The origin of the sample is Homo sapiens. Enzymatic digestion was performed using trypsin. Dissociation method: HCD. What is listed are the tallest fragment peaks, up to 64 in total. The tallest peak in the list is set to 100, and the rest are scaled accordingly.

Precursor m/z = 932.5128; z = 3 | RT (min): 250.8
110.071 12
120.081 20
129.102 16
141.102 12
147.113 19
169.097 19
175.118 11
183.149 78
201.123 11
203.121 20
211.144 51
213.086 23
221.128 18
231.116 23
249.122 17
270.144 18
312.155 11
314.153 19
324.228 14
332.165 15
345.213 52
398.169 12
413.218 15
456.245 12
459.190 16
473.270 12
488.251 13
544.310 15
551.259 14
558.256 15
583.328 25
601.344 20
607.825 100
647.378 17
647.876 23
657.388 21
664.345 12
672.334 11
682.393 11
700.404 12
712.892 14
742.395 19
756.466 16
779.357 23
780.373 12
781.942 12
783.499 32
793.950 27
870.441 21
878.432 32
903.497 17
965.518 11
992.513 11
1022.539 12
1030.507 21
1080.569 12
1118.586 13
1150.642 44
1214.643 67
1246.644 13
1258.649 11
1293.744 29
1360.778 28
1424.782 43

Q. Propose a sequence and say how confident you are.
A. MVTVGIVC[+57.0215]TSPILPLPDVM[+15.9949]VLAQPTK
Match confidence: 0.99

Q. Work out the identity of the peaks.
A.
y1-H2O 129.10
y1 147.11
internal PI-CO 183.15
internal VT 201.12
a2 203.12
internal PI 211.14
internal PD 213.09
b2 231.12
internal PDV 312.16
b3-H2O 314.15
internal PIL 324.23
b3 332.17
y3 345.21
b4-H2O 413.22
y4-NH3 456.25
internal PDVM[+15.9949] 459.19
y4 473.27
b5 488.25
y5 544.31
internal PDVM[+15.9949]V 558.26
b6-H2O 583.33
b6 601.34
y11^2 607.83
y6 657.39
b7-H2O 682.39
b7 700.40
y13^2 712.89
y7 756.47
y8 903.50
b10-H2O 1030.51
y11-CH4SO 1150.64
y11 1214.64
b12 1258.65
y13-CH4SO 1360.78
y13 1424.78

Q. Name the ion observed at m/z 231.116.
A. That peak, m/z 231.116, is b2: the first 2 residues (MV), charge 1+.

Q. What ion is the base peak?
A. The ion y11^2 accounts for m/z 607.825: the last 11 residues (PDVMVLAQPTK), charge 2+.

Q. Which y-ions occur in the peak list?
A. y1, y3, y4, y5, y6, y7, y8, y11 and y13.